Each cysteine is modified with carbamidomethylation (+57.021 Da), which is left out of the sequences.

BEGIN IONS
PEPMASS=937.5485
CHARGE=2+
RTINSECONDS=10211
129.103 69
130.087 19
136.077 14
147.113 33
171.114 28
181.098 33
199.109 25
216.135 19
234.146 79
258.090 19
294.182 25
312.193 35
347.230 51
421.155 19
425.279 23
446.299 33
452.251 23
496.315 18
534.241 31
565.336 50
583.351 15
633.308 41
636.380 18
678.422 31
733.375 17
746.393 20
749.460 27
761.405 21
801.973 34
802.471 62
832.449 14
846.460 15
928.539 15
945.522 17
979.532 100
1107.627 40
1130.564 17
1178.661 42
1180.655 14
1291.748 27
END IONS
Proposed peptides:
1. LGTPTLLAKPCYIVISK (secure, 99%)
Theoretical neutral mass: 1873.0747 Da; Precursor error: +4.1 ppm; Matched intensity: 89%; Bonds covered: 10 of 16; Taxon: Homo sapiens; Measured neutral mass: 1873.082 Da; Order not shown by the fragments: L1-G2, P4-L6, P10-I13
Annotation:
147.11	y1+
234.15	y2+
347.23	y3+
446.30	y4+
979.53	y8+
1107.63	y9+
1178.66	y10+
1291.75	y11+
801.97	y14++
171.11	b2+
583.35	b6+
129.10	y1-H2O+
130.09	y1-NH3+
216.14	y2-H2O+
452.25	b5-H2O+
565.34	b6-H2O+
678.42	b7-H2O+
749.46	b8-H2O+
928.54	prec-H2O++
181.10	int TP-H2O
199.11	int TP
258.09	int PC
294.18	int PTL-H2O
312.19	int PTL
421.16	int PCY
425.28	int PTLL
496.32	int PTLLA
534.24	int PCYI
633.31	int PCYIV
746.39	int PCYIVI
136.08	imm. Y
802.47	y14++ M+1

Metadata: Origin (species): Homo sapiens. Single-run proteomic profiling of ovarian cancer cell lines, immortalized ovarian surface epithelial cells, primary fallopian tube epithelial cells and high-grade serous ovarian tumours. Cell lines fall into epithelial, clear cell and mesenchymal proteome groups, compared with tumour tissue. Experimental condition: material: cell line; strain: IOSE397. Protease used: trypsin. Tandem mass spectra were obtained by HCD.